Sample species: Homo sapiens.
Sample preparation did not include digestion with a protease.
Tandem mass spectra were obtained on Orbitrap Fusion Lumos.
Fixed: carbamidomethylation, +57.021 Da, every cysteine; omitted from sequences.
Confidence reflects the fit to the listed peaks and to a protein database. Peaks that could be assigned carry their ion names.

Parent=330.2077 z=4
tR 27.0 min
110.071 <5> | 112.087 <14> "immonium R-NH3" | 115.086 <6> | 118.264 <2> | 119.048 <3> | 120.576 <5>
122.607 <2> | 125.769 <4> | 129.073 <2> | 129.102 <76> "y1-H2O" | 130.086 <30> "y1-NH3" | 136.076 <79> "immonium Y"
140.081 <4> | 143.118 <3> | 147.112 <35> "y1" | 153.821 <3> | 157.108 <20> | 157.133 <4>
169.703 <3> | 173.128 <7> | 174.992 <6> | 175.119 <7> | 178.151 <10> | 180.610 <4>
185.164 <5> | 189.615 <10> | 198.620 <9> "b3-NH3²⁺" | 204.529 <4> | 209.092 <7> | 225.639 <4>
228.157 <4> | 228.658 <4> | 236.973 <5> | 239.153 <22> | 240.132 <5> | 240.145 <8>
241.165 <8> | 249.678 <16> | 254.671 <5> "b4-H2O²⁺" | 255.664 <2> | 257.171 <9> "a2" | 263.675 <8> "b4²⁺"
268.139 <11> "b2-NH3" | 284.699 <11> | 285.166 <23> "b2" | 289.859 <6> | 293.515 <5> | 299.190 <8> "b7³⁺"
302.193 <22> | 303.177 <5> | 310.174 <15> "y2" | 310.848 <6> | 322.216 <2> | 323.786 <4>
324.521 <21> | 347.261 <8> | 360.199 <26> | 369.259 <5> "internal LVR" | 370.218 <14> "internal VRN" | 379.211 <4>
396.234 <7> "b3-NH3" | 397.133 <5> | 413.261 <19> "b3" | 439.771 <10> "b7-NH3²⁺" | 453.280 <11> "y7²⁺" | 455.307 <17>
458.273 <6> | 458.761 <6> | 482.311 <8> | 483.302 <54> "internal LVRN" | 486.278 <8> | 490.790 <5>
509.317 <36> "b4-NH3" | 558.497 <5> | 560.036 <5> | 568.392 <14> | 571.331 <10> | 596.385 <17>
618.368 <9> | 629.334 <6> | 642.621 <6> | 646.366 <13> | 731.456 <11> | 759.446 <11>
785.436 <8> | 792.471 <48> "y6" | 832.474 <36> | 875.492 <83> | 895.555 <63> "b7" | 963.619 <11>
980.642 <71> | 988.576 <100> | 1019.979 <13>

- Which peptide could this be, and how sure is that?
  1. RQKLVRNIYK (99%)

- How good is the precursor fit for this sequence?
  Expected m/z 330.2083; deviation -1.8 ppm.